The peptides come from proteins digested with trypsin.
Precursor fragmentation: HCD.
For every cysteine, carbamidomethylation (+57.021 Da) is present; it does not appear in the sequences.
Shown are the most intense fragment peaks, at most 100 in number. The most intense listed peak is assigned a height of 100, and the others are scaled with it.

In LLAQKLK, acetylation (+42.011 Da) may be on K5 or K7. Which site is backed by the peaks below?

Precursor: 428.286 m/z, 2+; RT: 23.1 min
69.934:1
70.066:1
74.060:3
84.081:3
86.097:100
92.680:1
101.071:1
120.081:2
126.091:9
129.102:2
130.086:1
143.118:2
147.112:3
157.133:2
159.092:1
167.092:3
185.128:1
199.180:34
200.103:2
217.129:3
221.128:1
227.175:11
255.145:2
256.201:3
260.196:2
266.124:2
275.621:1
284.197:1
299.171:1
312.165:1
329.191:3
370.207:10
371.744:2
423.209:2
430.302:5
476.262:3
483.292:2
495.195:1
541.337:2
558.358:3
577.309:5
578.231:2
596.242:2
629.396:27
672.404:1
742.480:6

The evidence from y1 at 147.112 and y2 at 260.196 fits K5 and not K7. The site of modification is K5; the peptide is LLAQK[Acetyl]LK.

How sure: highly likely
Peak identities: Imm-K-NH3 = 84.081, Imm-L/I = 86.097, Imm-Q = 101.071, Imm-K(ac)-NH3 = 126.091, y1-H2O = 129.102, y1-NH3 = 130.086, Imm-K(ac) = 143.118, y1 = 147.112, internal-LA-CO = 157.133, internal-LA = 185.128, a2 = 199.180, internal-AQ = 200.103, b2 = 227.175, internal-K[Acetyl]L-CO = 256.201, y2 = 260.196, internal-K[Acetyl]L = 284.197, internal-QK[Acetyl] = 299.171, internal-AQK[Acetyl] = 370.207, y6(2+) = 371.744, y3 = 430.302, internal-LAQK[Acetyl] = 483.292, y4-NH3 = 541.337, y4 = 558.358, y5 = 629.396, y6 = 742.480